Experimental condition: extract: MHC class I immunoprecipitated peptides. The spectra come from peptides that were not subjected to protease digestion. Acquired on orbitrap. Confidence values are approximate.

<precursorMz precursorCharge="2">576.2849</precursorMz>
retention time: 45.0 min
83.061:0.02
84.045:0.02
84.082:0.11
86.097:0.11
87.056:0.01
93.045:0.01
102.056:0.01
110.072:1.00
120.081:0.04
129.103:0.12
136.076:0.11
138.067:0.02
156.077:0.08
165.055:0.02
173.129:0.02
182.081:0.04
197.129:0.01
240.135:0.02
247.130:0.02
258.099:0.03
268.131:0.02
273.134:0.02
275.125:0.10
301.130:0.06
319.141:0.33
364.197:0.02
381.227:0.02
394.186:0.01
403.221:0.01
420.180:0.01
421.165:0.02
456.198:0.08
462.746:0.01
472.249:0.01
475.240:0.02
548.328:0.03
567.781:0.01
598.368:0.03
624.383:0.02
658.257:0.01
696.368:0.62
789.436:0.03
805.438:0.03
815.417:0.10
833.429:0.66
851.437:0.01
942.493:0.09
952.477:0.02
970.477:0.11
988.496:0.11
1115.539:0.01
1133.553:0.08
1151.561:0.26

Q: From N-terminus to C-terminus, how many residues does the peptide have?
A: Length: 9 residues.

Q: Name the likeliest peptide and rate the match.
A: [-17.0265]-QLRISDHHY (very high)

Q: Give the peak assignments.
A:
- 110.072: Imm-H
- 833.429: b7
- 696.368: b6
- 319.141: y2
- 1151.561: p
- 970.477: b8
- 86.097: Imm-L/I
- 136.076: Imm-Y
- 815.417: b7-H2O
- 275.125: int. HH
- 942.493: a8
- 456.198: y3
- 301.130: y2-H2O
- 182.081: y1
- 364.197: b3-NH3
- 952.477: b8-H2O
- 247.130: int. HH-CO
- 84.045: a1
- 381.227: b3
- 197.129: a2
- 658.257: y5
- 472.249: int. RISD

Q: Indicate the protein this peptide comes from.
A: Interleukin-1 beta (IL1B, P01584), residues 49 to 57.

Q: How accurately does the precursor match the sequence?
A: A theoretical m/z of 576.2833 puts the error at +2.9 ppm.